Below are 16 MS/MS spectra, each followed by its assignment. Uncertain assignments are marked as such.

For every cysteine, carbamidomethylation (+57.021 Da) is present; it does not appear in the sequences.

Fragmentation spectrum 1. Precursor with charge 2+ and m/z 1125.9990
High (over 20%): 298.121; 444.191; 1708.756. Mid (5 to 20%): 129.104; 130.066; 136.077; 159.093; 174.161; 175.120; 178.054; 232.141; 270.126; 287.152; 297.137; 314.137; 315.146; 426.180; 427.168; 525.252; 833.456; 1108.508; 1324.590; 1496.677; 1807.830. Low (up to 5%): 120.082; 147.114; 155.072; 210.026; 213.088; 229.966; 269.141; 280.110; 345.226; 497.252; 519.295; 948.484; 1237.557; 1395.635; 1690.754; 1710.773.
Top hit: QWEVPDTASECDSLNSSIGR (prob. 99%)
Modified residues: only the fixed ones | Formula: C92H143N27O37S | Intensity explained: 81% | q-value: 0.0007 | Species: Homo sapiens
Assignments: 1708.756 = y16 | 444.191 = b3 | 298.121 = b2-NH3 | 833.456 = y8 | 1496.677 = y14 | 426.180 = b3-H2O | 1324.590 = y12 | 315.146 = b2 | 427.168 = b3-NH3 | 287.152 = a2 | 297.137 = b2-H2O | 525.252 = b4-H2O | 159.093 = Imm-W | 1108.508 = y10 | 232.141 = y2 | 175.120 = y1 | 1807.830 = y17 | 314.137 = int PDT | 1690.754 = y16-H2O | 1395.635 = y13 | 519.295 = y5 | 1237.557 = y11 | 948.484 = y9 | 213.088 = int PD | 345.226 = y3

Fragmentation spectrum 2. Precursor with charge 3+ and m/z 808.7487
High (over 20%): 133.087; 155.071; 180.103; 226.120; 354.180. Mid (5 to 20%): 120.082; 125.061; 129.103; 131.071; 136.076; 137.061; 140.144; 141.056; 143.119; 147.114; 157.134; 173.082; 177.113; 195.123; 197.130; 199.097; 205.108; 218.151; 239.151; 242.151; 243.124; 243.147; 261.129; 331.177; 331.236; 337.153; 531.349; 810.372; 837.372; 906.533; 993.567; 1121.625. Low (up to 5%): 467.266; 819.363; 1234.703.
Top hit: LM[+15.9949]SSSVDTPQQLQSVFESLIAK (prob. 90%)
Modified residues: oxidation on M2 | Formula: C105H174N26O37S | Intensity explained: 28% | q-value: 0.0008 | Species: Homo sapiens
Assignments: 354.180 = int PQQ | 993.567 = y9 | 120.082 = Imm-F | 837.372 = b8 | 261.129 = b2 | 1121.625 = y10 | 218.151 = y2 | 147.114 = y1 | 906.533 = y8 | 531.349 = y5 | 129.103 = y1-H2O | 331.236 = y3 | 197.130 = b2-CH4SO | 819.363 = b8-H2O | 1234.703 = y11 | 467.266 = int PQQL

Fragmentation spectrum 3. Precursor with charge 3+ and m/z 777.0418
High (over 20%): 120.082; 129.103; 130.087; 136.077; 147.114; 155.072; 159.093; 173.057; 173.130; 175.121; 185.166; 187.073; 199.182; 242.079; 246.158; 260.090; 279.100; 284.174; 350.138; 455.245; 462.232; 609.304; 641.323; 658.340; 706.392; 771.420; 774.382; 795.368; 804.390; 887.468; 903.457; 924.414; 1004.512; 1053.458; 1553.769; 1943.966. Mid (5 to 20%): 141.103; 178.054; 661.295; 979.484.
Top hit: DGSEYLIQHDSEAIISTWHK (prob. 90%)
Modified residues: none | Formula: C103H153N27O35 | Intensity explained: 31% | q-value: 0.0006 | Species: Homo sapiens
Assignments: 136.077 = Imm-Y | 159.093 = Imm-W | 129.103 = y1-H2O | 658.340 = y5 | 284.174 = y2 | 147.114 = y1 | 771.420 = y6 | 130.087 = y1-NH3 | 173.057 = b2 | 242.079 = b3-H2O | 260.090 = b3

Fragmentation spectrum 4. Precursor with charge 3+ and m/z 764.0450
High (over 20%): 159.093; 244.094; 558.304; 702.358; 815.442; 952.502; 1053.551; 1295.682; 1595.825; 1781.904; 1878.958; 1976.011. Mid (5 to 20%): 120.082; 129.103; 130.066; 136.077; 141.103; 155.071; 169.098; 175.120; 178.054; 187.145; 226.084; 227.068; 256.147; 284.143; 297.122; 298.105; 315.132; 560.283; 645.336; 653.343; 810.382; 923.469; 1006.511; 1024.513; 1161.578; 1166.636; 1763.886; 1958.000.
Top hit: QDAPPWGSGVELTHLGSPSAQR (prob. 99%)
Modified residues: none | Formula: C99H152N30O33 | Intensity explained: 83% | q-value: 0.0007 | Species: Homo sapiens
Assignments: 702.358 = y7 | 1976.011 = y19 | 815.442 = y8 | 1878.958 = y18 | 952.502 = y9 | 1595.825 = y16 | 1053.551 = y10 | 1295.682 = y12 | 244.094 = b2 | 159.093 = Imm-W | 558.304 = y5 | 1781.904 = y17 | 315.132 = b3 | 1166.636 = y11 | 175.120 = y1 | 256.147 = int PW-CO | 226.084 = b2-H2O | 297.122 = b3-H2O | 645.336 = y6 | 298.105 = b3-NH3 | 227.068 = b2-NH3 | 284.143 = int PW | 1958.000 = y19-H2O | 141.103 = int AP-CO | 1763.886 = y17-H2O | 169.098 = int AP

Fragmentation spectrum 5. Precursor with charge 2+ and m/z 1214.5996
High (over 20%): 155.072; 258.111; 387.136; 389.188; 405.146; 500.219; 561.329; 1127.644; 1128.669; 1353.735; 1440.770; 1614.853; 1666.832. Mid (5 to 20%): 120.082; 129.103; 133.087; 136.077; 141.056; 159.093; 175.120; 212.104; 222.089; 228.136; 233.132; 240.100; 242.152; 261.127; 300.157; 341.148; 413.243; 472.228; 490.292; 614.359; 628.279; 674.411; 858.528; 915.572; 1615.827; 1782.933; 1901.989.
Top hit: EQM[+15.9949]IQVQDSPEPDQLLATLEK (prob. 90%)
Modified residues: oxidation on M3 | Formula: C103H170N26O39S | Intensity explained: 64% | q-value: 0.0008 | Species: Homo sapiens
Assignments: 387.136 = b3-H2O | 1353.735 = y12 | 1127.644 = y10 | 405.146 = b3 | 1440.770 = y13 | 561.329 = y5 | 389.188 = int QM[+15.9949]I | 258.111 = b2 | 1666.832 = y15-NH3 | 500.219 = b4-H2O | 674.411 = y6 | 490.292 = y4 | 341.148 = b3-CH4SO | 228.136 = int QV | 129.103 = y1-H2O | 240.100 = b2-H2O | 1782.933 = y16 | 233.132 = int M[+15.9949]I-CO | 628.279 = b5-H2O | 261.127 = int M[+15.9949]I | 242.152 = int IQ

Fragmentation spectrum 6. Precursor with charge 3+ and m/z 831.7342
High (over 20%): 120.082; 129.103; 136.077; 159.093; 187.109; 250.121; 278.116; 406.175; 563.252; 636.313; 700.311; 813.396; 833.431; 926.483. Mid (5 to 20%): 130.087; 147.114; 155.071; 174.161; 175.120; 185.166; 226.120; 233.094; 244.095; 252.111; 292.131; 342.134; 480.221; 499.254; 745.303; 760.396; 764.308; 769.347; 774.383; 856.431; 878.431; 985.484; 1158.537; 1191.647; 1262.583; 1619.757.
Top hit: NYQYTLHNIDQLLIHM[+15.9949]EM[+15.9949]GK (prob. 90%)
Modified residues: oxidation on M16 and oxidation on M18 | Formula: C109H169N29O34S2 | Intensity explained: 54% | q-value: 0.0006 | Species: Homo sapiens
Assignments: 136.077 = Imm-Y | 250.121 = a2 | 700.311 = y6-CH4SO | 129.103 = y1-H2O | 406.175 = b3 | 813.396 = y7-CH4SO | 187.109 = y2-NH3 | 563.252 = y5-CH4SO | 926.483 = y8-CH4SO | 278.116 = b2 | 480.221 = y4 | 147.114 = y1 | 764.308 = y6 | 1262.583 = b10 | 130.087 = y1-NH3

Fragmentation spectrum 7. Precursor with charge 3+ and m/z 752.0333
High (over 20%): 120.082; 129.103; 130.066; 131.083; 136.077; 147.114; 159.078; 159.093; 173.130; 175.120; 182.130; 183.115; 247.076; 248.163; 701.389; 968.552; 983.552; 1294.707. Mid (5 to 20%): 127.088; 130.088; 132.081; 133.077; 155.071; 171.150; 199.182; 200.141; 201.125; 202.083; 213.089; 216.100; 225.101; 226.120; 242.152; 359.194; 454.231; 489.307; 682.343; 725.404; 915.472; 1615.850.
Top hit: SAMDSFPSHPQTPGLPDLQTK (prob. 90%)
Modified residues: none | Formula: C98H152N26O33S | Intensity explained: 45% | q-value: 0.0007 | Species: Homo sapiens
Assignments: 131.083 = a2 | 701.389 = y6 | 1294.707 = y12 | 120.082 = Imm-F | 129.103 = y1-H2O | 968.552 = y9 | 159.078 = b2 | 248.163 = y2 | 147.114 = y1 | 489.307 = y4 | 1615.850 = y15 | 454.231 = int PDLQ | 359.194 = y3-NH3 | 130.088 = y1-NH3

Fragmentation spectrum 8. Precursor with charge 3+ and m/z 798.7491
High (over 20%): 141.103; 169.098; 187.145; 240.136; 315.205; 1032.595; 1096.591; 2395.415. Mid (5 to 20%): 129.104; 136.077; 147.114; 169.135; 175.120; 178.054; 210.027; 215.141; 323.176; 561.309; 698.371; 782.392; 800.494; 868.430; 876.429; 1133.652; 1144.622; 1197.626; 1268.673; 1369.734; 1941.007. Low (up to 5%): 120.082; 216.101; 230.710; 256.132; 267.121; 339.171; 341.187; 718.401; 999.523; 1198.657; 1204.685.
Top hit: TLPAAPASTNTTATPSLTHM[+15.9949]VPAK (prob. 90%)
Modified residues: oxidation on M20 | Formula: C103H172N28O35S | Intensity explained: 46% | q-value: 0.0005 | Species: Homo sapiens
Assignments: 1096.591 = y10 | 240.136 = int PAA | 187.145 = a2 | 315.205 = y3 | 1032.595 = y10-CH4SO | 782.392 = y7-NH3 | 129.104 = y1-H2O | 215.141 = b2 | 1197.626 = b13 | 1941.007 = y19 | 1369.734 = y13 | 147.114 = y1 | 698.371 = y6 | 561.309 = y5 | 1268.673 = y12 | 1204.685 = y12-CH4SO | 256.132 = int PAS | 999.523 = y9

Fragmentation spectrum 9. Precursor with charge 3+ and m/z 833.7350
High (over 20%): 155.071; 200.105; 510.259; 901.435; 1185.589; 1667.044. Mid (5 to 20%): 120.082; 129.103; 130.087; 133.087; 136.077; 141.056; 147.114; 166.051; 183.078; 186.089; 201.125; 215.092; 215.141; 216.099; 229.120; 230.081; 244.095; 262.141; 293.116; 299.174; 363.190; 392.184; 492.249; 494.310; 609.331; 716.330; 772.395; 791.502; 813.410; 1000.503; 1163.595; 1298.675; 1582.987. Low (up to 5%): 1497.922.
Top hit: AQVNTSDLNEELGQVEYVFTDK (prob. 99%)
Modified residues: none | Formula: C108H167N27O41 | Intensity explained: 64% | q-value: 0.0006 | Species: Homo sapiens
Assignments: 510.259 = y4 | 200.105 = b2 | 1185.589 = y10 | 901.435 = y7 | 363.190 = y3 | 772.395 = y6 | 1000.503 = y8 | 120.082 = Imm-F | 262.141 = y2 | 129.103 = y1-H2O | 136.077 = Imm-Y | 609.331 = y5 | 216.099 = int NT | 147.114 = y1 | 392.184 = int VEY | 186.089 = int GQ | 299.174 = b3 | 183.078 = b2-NH3 | 492.249 = y4-H2O | 229.120 = int DL | 244.095 = int NE | 130.087 = y1-NH3 | 716.330 = b7 | 1298.675 = y11 | 293.116 = int EY | 201.125 = int DL-CO

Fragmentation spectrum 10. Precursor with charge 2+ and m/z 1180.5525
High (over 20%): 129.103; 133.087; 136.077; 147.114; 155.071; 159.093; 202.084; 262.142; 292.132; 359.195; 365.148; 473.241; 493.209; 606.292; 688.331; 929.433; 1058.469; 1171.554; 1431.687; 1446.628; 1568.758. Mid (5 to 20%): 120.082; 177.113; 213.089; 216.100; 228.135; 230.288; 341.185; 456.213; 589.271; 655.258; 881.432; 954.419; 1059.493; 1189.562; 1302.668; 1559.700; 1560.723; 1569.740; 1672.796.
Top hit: SNYQLWHELCDLISQNPDK (prob. 99%)
Modified residues: only the fixed ones | Formula: C103H154N28O34S | Intensity explained: 71% | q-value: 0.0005 | Species: Homo sapiens
Assignments: 359.195 = y3 | 688.331 = y6 | 202.084 = b2 | 136.077 = Imm-Y | 606.292 = b5 | 473.241 = y4 | 365.148 = b3 | 147.114 = y1 | 1171.554 = b9 | 129.103 = y1-H2O | 292.132 = int YQ | 1058.469 = b8 | 1431.687 = y12 | 929.433 = b7 | 1446.628 = b11 | 1568.758 = y13 | 493.209 = b4 | 262.142 = y2 | 159.093 = Imm-W | 456.213 = y4-NH3 | 589.271 = b5-NH3 | 1189.562 = y10 | 216.100 = int SQ | 213.089 = int PD | 1559.700 = b12 | 341.185 = y3-H2O | 1672.796 = b13

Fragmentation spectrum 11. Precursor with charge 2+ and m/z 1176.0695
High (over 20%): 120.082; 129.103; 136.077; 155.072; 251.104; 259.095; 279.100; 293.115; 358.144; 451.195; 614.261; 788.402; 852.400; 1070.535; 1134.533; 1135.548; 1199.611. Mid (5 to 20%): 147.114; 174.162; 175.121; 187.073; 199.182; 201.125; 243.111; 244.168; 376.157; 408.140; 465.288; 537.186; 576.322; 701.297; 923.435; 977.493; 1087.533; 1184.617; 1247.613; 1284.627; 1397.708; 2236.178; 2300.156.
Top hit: QPAGNYSLSSVLPNAPDM[+15.9949]AQFK (prob. 60%)
Assignments: 1070.535 = y10-CH4SO | 614.261 = b6-NH3 | 451.195 = b5-NH3 | 788.402 = y7-CH4SO | 1134.533 = y10 | 1199.611 = b12-H2O | 136.077 = Imm-Y | 852.400 = y7 | 129.103 = y1-H2O | 120.082 = Imm-F | 923.435 = y8 | 1247.613 = y11 | 147.114 = y1 | 243.111 = int AGN | 576.322 = y5-CH4SO | 701.297 = b7-NH3

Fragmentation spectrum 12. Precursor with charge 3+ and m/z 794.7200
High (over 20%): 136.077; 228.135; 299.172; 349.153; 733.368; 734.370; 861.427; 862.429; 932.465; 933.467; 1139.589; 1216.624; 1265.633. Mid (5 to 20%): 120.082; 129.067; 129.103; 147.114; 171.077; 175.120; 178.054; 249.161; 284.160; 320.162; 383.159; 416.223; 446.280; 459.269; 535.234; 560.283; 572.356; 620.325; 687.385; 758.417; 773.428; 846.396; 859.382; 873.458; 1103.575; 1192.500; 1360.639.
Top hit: YLQEAFHVEPEEHQQTLQR (prob. 60%)
Assignments: 136.077 = Imm-Y | 1265.633 = y10 | 175.120 = y1 | 120.082 = Imm-F | 249.161 = a2 | 773.428 = y6

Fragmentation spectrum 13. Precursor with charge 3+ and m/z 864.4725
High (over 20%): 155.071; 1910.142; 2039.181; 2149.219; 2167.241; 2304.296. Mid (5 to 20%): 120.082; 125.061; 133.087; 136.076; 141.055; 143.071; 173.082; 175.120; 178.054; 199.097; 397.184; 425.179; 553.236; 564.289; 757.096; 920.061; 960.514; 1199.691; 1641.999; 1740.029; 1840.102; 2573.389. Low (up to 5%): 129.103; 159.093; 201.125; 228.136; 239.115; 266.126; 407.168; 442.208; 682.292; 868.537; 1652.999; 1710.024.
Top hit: DATHQEAVSALLRPCLELSLLVR (prob. 90%)
Modified residues: only the fixed ones | Formula: C112H191N33O35S | Intensity explained: 67% | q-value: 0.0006 | Species: Homo sapiens
Assignments: 2167.241 = y19 | 2039.181 = y18 | 1910.142 = y17 | 2304.296 = y20 | 2149.219 = y19-H2O | 1740.029 = y15 | 1199.691 = y10 | 175.120 = y1 | 425.179 = b4 | 920.061 = y16 2+ | 553.236 = b5 | 397.184 = a4 | 239.115 = int TH | 266.126 = int HQ | 407.168 = b4-H2O | 201.125 = int LS | 1652.999 = y14

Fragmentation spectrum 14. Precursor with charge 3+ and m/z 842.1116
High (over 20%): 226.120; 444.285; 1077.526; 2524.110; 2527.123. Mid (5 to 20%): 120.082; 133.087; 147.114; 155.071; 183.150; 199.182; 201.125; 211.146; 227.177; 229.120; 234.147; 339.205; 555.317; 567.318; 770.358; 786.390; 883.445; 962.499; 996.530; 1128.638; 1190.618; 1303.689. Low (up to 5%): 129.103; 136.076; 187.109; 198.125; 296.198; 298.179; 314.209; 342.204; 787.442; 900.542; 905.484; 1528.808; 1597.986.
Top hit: IISVEEDPLPQLLDGGFEQPLSK (prob. 99%)
Modified residues: none | Formula: C114H182N26O38 | Intensity explained: 62% | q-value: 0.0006 | Species: Homo sapiens
Assignments: 444.285 = y4 | 226.120 = int PQ | 1077.526 = y10 | 199.182 = a2 | 339.205 = int LPQ | 962.499 = y9 | 201.125 = int IS | 234.147 = y2 | 120.082 = Imm-F | 227.177 = b2 | 1190.618 = y11 | 996.530 = b9 | 229.120 = int VE | 786.390 = b7 | 567.318 = int PQLLD | 555.317 = y5-NH3 | 883.445 = b8 | 211.146 = int PL | 147.114 = y1 | 1303.689 = y12 | 183.150 = int PL-CO | 129.103 = y1-H2O | 296.198 = b3-H2O | 1528.808 = y14 | 198.125 = int PQ-CO | 314.209 = b3 | 298.179 = int PLS | 187.109 = int SV | 905.484 = y8 | 342.204 = int LLD

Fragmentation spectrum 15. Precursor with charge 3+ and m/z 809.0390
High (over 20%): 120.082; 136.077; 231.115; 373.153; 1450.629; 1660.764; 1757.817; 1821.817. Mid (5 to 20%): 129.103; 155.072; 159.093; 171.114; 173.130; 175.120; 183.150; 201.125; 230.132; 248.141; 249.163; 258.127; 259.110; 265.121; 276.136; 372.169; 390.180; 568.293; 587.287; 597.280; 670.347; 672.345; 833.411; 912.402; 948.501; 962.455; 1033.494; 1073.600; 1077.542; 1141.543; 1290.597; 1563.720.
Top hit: QFNLTPPICEQAEYHM[+15.9949]FQR (prob. 90%)
Modified residues: oxidation on M16 | Formula: C107H157N29O32S2 | Intensity explained: 70% | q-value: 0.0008 | Species: Homo sapiens
Assignments: 1757.817 = y14-CH4SO | 1660.764 = y13-CH4SO | 1821.817 = y14 | 373.153 = b3-NH3 | 120.082 = Imm-F | 136.077 = Imm-Y | 1450.629 = y11-CH4SO | 175.120 = y1 | 248.141 = a2 | 1033.494 = y8-CH4SO | 259.110 = b2-NH3 | 962.455 = y7-CH4SO | 670.347 = y5-CH4SO | 372.169 = b3-H2O | 833.411 = y6-CH4SO | 390.180 = b3 | 597.280 = y4 | 1290.597 = y10-CH4SO | 587.287 = b5-NH3 | 276.136 = b2 | 1563.720 = y12-CH4SO | 258.127 = b2-H2O

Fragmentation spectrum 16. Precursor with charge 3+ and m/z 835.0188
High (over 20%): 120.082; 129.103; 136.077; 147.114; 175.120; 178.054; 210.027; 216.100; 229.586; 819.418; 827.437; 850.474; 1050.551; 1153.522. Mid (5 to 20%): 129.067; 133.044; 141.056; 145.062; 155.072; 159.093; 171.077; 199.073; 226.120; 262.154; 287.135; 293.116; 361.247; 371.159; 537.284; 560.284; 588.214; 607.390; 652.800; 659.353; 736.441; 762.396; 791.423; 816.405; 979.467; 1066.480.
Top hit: FSTQCQYQGSYSSCGPQFQSR (prob. 90%)
Modified residues: only the fixed ones | Formula: C105H151N31O37S2 | Intensity explained: 34% | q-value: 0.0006 | Species: Homo sapiens
Assignments: 136.077 = Imm-Y | 819.418 = y7 | 120.082 = Imm-F | 1153.522 = y10 | 175.120 = y1 | 1066.480 = y9 | 537.284 = y4 | 762.396 = y6 | 262.154 = y2 | 133.044 = Imm-C(cam)

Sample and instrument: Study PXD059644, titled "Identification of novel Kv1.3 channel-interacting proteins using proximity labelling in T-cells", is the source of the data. Taxonomy: Homo sapiens. Digestion was done with trypsin. The peptides were measured on Q Exactive. These are deconvoluted peaks, so an ion of higher charge, the precursor included, can appear at its 1+ m/z.